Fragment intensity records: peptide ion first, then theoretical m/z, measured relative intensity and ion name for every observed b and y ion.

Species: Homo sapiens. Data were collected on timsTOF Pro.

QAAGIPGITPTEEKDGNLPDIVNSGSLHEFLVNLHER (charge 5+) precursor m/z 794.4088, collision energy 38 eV
304.162   58 <y2> / 328.162   62 <b4> / 441.220   14 <y3> / 441.246   50 <b5> /
538.298   55 <b6> / 554.305   41 <y4> / 595.320   83 <b7> / 647.339   72 <y10 2+> /
668.347   47 <y5> / 703.881   55 <y11 2+> / 708.404   25 <b8> / 747.397   52 <y12 2+> /
767.416   67 <y6> / 775.907   98 <y13 2+> / 809.452   72 <b9> / 819.423   22 <y14 2+> /
876.445   87 <y15 2+> / 880.500   45 <y7> / 925.979   77 <y16 2+> / 982.521   55 <y17 2+> /
1002.997   100 <b20 2+> / 1027.568   47 <y8> / 1040.035   83 <y18 2+> / 1059.539   22 <b21 2+> /
1088.561   47 <y19 2+> / 1156.611   45 <y9> / 1166.095   42 <b23 2+> / 1293.670   14 <y10> /
1416.717   52 <y25 2+> / 1544.765   35 <b30 2+>

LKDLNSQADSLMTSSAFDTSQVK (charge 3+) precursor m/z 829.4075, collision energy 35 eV
246.181   60 <y2> / 357.213   37 <b3> / 461.272   35 <y4> / 536.767   50 <b10 2+> /
562.320   73 <y5> / 584.340   16 <b5> / 585.786   65 <y11 2+> / 593.309   54 <b11 2+> /
651.306   46 <y12 2+> / 658.829   100 <b12 2+> / 671.372   51 <b6> / 677.346   62 <y6> /
796.385   82 <b15 2+> / 799.431   48 <b7> / 824.415   96 <y7> / 844.396   70 <y16 2+> /
870.468   46 <b8> / 895.452   84 <y8> / 982.484   35 <y9> / 985.495   41 <b9> /
1013.475   60 <b19 2+> / 1069.516   37 <y10> / 1072.527   49 <b10> / 1170.555   6 <b22 2+> /
1170.564   65 <y11> / 1185.611   44 <b11> / 1301.604   25 <y12> / 1316.651   66 <b12>

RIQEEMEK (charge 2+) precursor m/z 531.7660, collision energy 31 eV
398.251   100 <b3> / 407.196   43 <y3> / 527.294   44 <b4> / 656.336   60 <b5> /
787.377   78 <b6> / 793.340   44 <y6> / 916.419   30 <b7>

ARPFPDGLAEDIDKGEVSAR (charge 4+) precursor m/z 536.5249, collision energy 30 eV
285.163   38 <b5 2+> / 333.188   17 <y3> / 371.188   31 <b7 2+> / 373.711   33 <y7 2+> /
427.730   10 <b8 2+> / 431.225   46 <y8 2+> / 432.257   39 <y4> / 472.267   55 <b4> /
487.767   27 <y9 2+> / 545.280   33 <y10 2+> / 561.299   46 <y5> / 609.802   30 <y11 2+> /
618.321   56 <y6> / 645.320   78 <y12 2+> / 684.346   100 <b6> / 730.373   30 <y14 2+> /
741.368   64 <b7> / 746.416   39 <y7> / 787.886   15 <y15 2+> / 854.452   24 <b8> /
861.442   36 <y8> / 925.489   17 <b9> / 974.527   16 <y9> / 1089.553   29 <y10> /
1218.596   8 <y11> / 1282.643   20 <b12>

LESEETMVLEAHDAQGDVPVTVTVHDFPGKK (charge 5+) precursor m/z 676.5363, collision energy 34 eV
429.282   40 <y4> / 614.838   57 <y11 2+> / 689.299   82 <b6> / 712.898   100 <y13 2+> /
742.832   33 <b13 2+> / 820.339   38 <b7> / 828.436   44 <y7> / 927.505   12 <y8> /
1028.552   25 <y9> / 1228.668   13 <y11>

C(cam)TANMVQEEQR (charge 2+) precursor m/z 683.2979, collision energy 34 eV
432.220   74 <y3> / 578.206   41 <b5> / 689.321   87 <y5> / 788.390   55 <y6> /
919.430   55 <y7> / 1033.473   100 <y8> / 1104.510   70 <y9> / 1205.558   93 <y10>

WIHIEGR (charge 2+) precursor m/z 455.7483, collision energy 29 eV
232.140   47 <y2> / 361.183   65 <y3> / 437.230   35 <b3> / 474.267   99 <y4> /
550.314   46 <b4> / 611.326   100 <y5> / 724.410   28 <y6>

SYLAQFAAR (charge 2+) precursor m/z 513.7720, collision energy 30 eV
251.103   54 <b2> / 464.262   54 <y4> / 592.320   54 <y5> / 663.357   100 <y6> /
776.441   64 <y7>

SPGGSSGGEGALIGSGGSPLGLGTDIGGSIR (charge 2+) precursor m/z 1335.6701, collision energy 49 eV
288.203   89 <y2> / 602.362   69 <y6> / 818.437   100 <y8> / 844.343   57 <b11> /
1070.511   25 <b13> / 1255.700   61 <y13>

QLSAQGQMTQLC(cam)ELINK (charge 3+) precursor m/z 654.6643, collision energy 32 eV
261.156   48 <y2> / 400.219   47 <b4> / 445.244   63 <y7 2+> / 487.324   53 <y4> /
528.278   41 <b5> / 585.299   70 <b6> / 616.366   100 <y5> / 713.358   68 <b7> /
776.397   56 <y6> / 889.481   16 <y7> / 917.464   56 <y16 2+> / 945.446   60 <b9> /
1017.540   18 <y8> / 1118.587   27 <y9>

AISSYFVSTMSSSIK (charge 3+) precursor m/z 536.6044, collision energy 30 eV
434.261   100 <y4> / 521.293   59 <y5> / 522.256   87 <b5> / 652.333   41 <y6> /
753.381   42 <y7> / 840.413   67 <y8> / 1086.550   29 <y10>